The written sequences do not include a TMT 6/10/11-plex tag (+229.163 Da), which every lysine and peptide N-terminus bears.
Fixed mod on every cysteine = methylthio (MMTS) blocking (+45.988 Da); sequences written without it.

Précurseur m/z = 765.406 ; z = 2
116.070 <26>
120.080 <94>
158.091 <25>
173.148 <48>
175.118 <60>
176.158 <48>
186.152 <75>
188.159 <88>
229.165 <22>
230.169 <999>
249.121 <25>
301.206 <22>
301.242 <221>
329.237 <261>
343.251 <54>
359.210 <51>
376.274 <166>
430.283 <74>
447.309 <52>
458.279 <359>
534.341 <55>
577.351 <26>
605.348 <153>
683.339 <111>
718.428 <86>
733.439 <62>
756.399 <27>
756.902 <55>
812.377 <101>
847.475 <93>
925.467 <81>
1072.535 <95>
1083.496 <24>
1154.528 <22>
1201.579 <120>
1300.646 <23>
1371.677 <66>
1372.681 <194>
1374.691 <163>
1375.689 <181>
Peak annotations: 376.274 [y1], 447.309 [y2], 534.341 [y3], 683.339 [y4], 812.377 [y5], 925.467 [y6], 1072.535 [y7], 1201.579 [y8], 329.237 [b1], 458.279 [b2], 605.348 [b3], 718.428 [b4], 847.475 [b5], 1083.496 [b7], 1154.528 [b8], 301.242 [a1], 430.283 [a2], 577.351 [a3], 756.399 [parent-H2O++], 756.902 [parent-NH3++], 120.080 [imm. F], 230.169 [cleaved tag]
Best candidate: VEFLECSAK
Est. probability: 99%
Modified residues: only the fixed ones
Formula: C62[13C]8H114N12[15N]2O19S2
Intensity explained: 73%
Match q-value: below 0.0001

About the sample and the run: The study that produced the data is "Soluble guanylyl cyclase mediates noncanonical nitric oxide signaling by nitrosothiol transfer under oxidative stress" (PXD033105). The study's record names Mus musculus and Rattus norvegicus. enzyme=trypsin. For these measurements the instrument was Q Exactive HF.